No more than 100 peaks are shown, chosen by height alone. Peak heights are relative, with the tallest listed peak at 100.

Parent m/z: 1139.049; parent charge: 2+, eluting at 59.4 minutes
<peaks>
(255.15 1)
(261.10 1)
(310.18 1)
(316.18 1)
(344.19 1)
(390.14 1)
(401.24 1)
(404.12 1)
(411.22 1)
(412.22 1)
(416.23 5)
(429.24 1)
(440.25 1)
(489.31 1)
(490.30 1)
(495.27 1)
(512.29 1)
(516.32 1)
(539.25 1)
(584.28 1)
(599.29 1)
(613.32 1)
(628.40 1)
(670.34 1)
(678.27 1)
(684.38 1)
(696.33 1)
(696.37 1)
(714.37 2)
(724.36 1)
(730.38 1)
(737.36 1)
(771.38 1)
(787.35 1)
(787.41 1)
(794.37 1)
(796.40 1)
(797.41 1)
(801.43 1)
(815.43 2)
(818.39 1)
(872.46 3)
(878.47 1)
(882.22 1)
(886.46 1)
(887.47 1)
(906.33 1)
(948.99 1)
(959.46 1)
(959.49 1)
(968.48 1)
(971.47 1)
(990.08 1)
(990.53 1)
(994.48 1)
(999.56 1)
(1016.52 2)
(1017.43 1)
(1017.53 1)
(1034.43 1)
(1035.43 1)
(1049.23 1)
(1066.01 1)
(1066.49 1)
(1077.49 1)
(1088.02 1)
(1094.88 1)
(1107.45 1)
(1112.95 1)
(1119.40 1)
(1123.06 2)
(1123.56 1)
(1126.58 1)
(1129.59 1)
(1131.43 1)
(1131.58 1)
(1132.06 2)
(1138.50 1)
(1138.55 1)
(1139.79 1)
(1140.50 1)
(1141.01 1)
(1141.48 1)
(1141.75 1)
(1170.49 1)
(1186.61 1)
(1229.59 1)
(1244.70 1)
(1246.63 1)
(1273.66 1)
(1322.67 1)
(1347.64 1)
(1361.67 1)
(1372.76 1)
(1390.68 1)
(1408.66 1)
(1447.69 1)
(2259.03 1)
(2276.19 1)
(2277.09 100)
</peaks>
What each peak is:
489.31	y4
815.43	y7 +PND
886.46	y8 +A
999.56	y9 +L
390.14	b3 +MEE
906.33	b8
1034.43	b9 +K
696.33	b12^2 +PFL
1066.01	b19^2
797.41	y7-18
1129.59	y10-17
2277.09	precursor
887.47	y8 13C
1035.43	b9 13C
Peptide: MEEIC(+71.04)GGDKPFLAPNDLQTK
Posterior probability: 60%
Precursor neutral mass: 2276.083 Da

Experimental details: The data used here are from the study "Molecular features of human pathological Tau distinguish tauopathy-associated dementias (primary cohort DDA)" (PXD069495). Sample: Homo sapiens. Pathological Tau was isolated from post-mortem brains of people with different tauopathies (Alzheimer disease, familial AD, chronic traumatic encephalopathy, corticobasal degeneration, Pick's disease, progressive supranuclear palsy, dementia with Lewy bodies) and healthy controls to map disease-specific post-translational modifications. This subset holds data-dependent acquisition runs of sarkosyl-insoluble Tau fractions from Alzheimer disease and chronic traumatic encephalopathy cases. The peptides result from digestion with trypsin. Tandem mass spectra were obtained on timsTOF Pro.